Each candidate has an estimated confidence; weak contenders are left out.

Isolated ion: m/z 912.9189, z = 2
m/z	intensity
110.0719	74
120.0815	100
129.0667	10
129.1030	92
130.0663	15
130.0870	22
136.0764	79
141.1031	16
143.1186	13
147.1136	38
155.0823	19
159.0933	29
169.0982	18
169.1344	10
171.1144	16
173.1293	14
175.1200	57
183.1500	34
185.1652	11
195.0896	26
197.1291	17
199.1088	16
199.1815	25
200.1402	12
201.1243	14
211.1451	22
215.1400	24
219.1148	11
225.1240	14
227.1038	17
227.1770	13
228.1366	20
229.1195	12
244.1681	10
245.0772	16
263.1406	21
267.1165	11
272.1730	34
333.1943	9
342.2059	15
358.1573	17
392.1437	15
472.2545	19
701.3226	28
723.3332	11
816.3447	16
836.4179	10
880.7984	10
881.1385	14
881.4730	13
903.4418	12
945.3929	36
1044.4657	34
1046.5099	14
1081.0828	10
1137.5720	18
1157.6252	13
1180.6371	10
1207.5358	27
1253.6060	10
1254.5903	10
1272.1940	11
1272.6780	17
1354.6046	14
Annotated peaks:
120.0815	imm(F)
136.0764	imm(Y)
175.1200	y1
199.1815	a2
227.1770	b2
272.1730	y2
342.2059	b3
472.2545	y4
701.3226	y7
816.3447	y8
945.3929	y9
1044.4657	y10
1207.5358	y11
1354.6046	y12
Possible sequences:
1. LLDEFYVEDGGDAEPR | 99%
Molecular formula: C80H117N19O30 | Precursor error: +1.0 ppm | Explained intensity: 35% | Backbone bonds with an ion: 11 of 15 | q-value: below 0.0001 | Stretches of unproven order: G10-D12, A13-E14

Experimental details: The protein sample was treated with trypsin for digestion. Fragmentation used: HCD.